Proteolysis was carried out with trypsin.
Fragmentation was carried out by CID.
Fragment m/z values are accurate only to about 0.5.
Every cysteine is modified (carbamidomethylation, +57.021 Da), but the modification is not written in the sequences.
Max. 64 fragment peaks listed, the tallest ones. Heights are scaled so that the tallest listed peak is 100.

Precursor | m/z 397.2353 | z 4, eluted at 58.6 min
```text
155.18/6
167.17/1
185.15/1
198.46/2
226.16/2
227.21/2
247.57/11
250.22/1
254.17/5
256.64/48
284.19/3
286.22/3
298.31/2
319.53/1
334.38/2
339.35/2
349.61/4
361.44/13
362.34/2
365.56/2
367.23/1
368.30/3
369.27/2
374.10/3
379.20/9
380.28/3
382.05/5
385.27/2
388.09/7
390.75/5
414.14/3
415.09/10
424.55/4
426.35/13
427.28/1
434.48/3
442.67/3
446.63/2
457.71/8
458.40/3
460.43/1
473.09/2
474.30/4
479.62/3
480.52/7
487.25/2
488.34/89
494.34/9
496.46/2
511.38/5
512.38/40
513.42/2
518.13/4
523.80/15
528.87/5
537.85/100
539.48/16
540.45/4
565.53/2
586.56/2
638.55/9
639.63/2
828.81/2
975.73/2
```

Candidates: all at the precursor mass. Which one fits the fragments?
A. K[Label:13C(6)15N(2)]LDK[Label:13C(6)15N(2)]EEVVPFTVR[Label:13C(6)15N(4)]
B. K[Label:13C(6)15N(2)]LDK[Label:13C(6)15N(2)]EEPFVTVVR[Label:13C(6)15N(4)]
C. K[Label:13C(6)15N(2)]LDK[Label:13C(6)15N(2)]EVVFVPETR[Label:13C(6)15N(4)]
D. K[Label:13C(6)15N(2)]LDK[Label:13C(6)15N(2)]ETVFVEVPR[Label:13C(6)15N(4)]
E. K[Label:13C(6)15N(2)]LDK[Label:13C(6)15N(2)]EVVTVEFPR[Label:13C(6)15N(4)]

Choose C, K[Label:13C(6)15N(2)]LDK[Label:13C(6)15N(2)]EVVFVPETR[Label:13C(6)15N(4)]. The b and y ion matches total 12 for A, 11 for B, 15 for C, 5 for D and 6 for E.

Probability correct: 99%
Annotation: 537.85 b9²⁺; 488.34 b8²⁺; 256.64 y4²⁺; 512.38 y4; 415.09 y3 or b7²⁺; 494.34 y4-H2O; 286.22 y2; 586.56 b10²⁺; 975.73 b8; 513.42 y4 13C